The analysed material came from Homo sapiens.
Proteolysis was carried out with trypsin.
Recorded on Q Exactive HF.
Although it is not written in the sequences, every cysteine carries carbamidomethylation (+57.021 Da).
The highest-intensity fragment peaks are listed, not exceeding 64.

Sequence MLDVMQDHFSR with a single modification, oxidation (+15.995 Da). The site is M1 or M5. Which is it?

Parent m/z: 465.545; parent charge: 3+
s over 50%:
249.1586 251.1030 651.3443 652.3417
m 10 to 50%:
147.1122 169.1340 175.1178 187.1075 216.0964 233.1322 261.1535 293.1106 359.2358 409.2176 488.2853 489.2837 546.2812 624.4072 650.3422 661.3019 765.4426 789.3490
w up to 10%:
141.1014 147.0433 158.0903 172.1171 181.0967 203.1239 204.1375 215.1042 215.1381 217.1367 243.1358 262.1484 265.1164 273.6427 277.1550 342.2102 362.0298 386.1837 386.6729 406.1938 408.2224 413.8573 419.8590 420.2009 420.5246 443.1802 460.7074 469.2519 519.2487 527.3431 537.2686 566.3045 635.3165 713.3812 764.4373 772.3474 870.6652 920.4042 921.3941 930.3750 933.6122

It is on M1, making the peptide M[+15.9949]LDVMQDHFSR. Judged by y7(2+) at 460.7074 and y7 at 920.4042, the fit is to M1 and not to M5.

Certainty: 90%
Other possibilities: MLDVM[+15.9949]QDHFSR - 5%
Assignments (first sequence): 175.1178 is y1, 546.2812 is y4, 409.2176 is y3, 233.1322 is a2, 661.3019 is y5, 789.3490 is y6, 920.4042 is y7, 262.1484 is y2, 460.7074 is y7(2+), 386.1837 is y6-H2O(2+), 386.6729 is y6-NH3(2+), 273.6427 is y4(2+), 772.3474 is y6-NH3, 158.0903 is y1-NH3